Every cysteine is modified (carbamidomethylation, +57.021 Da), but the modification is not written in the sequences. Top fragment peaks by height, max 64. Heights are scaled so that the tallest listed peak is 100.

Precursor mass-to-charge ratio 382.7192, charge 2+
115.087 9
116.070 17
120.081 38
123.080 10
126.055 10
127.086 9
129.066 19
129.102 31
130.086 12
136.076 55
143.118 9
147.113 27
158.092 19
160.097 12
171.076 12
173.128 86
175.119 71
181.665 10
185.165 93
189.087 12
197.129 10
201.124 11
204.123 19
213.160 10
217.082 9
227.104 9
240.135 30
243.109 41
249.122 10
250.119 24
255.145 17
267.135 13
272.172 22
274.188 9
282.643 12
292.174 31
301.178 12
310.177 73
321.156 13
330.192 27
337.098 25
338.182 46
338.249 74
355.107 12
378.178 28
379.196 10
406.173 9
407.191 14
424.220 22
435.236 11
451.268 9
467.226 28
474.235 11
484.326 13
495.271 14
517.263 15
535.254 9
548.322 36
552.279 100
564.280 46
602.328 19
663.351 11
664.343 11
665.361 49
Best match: VLGANYK
Reliability: very high, 98%
Modified residues: none; Elemental formula: C35H57N9O10; Calculated monoisotopic mass: 763.4228 Da; Precursor mass error: +1.3 ppm; Cleavages seen: 5 of 6; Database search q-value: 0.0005; Protein: Catalase-peroxidase (katG, P9WIE5); Protein positions: 633-639; Protein's organism: Mycobacterium tuberculosis; Precursor neutral mass: 763.424 Da; Order not fixed by the main ion series: G3-A4
Assignments: 129.102 [y1-H2O]; 130.086 [y1-NH3]; 136.076 [immonium Y]; 147.113 [y1]; 185.165 [a2]; 213.160 [b2]; 243.109 [internal-GAN]; 310.177 [y2]; 406.173 [internal-GANY]; 407.191 [y3-NH3]; 424.220 [y3]; 535.254 [y5-NH3]; 552.279 [y5]; 665.361 [y6]

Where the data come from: Organism of origin: Mycobacterium tuberculosis H37Rv. Digested with trypsin. MS used: Orbitrap Eclipse.